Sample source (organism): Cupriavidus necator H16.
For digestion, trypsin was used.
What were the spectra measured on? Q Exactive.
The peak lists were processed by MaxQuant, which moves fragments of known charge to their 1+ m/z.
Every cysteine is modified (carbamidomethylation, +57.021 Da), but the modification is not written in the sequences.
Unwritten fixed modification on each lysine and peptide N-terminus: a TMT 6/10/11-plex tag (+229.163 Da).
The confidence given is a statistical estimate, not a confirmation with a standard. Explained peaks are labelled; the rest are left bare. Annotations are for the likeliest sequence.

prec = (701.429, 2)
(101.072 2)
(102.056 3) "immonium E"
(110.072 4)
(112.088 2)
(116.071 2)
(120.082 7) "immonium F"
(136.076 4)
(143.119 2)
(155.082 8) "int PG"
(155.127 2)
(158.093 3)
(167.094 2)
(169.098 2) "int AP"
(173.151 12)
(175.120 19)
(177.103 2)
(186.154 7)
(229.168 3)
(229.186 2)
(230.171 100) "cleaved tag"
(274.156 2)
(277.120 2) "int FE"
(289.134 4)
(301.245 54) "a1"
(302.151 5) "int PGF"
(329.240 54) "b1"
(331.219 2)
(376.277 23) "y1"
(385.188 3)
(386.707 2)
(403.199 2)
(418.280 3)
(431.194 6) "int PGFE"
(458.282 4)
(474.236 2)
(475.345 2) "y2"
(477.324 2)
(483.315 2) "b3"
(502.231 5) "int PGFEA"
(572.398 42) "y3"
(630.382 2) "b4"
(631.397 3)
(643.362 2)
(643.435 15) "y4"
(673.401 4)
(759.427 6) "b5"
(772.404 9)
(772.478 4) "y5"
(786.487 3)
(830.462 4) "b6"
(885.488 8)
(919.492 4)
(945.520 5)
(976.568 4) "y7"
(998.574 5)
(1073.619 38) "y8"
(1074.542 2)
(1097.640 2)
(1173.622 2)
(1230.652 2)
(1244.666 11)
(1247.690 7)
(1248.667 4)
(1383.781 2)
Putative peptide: VPGFEAPVK - 99%
Mods: only the fixed ones
Elemental formula: C61[13C]8H110N12[15N]2O16
Share of listed intensity explained: 70%
Cleavages seen: 8 of 8
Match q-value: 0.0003
Protein: Glutamine synthetase (glnA1, Q0K990)
Position in protein: 326-334
Organism: Cupriavidus necator
Neutral mass: 1400.843 Da